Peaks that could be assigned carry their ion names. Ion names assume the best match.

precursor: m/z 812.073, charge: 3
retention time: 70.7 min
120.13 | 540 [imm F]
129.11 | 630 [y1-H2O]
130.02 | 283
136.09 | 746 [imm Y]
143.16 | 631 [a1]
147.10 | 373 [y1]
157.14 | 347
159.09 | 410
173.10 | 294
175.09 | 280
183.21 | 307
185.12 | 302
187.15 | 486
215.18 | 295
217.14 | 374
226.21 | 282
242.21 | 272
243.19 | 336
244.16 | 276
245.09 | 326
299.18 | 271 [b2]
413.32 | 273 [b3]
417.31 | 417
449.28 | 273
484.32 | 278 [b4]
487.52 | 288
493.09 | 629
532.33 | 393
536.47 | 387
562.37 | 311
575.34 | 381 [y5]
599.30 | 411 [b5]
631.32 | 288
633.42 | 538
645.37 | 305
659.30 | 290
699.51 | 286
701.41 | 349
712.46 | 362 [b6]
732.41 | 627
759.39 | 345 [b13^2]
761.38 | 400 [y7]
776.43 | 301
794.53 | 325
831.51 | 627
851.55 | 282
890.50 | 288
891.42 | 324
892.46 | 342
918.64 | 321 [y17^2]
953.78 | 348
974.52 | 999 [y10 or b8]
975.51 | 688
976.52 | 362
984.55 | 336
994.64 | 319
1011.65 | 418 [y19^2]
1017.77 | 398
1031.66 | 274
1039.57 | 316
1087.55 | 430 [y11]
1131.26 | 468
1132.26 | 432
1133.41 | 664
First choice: (+57.02)-LQNADIFDPLYLGGVADGFSHK
Conf.: 0.90
Mods: carbamidomethylation on the N-terminus
Formula: C111H164N28O34
Calculated mass: 2433.1965 Da
Source protein: Laminin subunit alpha-1 (A0A913YU16)
Observed mass: 2433.197 Da

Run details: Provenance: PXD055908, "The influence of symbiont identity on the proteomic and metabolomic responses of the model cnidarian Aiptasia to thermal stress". The sample was obtained from Exaiptasia diaphana. The study asks how the identity of the dinoflagellate symbiont (native Breviolum minutum versus non-native Symbiodinium microadriaticum or Durusdinium trenchii) shapes the host proteome and metabolome response of the anemone Aiptasia to heat stress. Inoculated anemones were kept at control temperature or ramped to 32 °C, with 5 replicate jars per symbiont and temperature, and the host fraction was analysed. The proteins were cleaved with trypsin. The peptide ions were fragmented by HCD; the mass spectrometer was Orbitrap Fusion Lumos. Fragment tolerance: 0.5 m/z.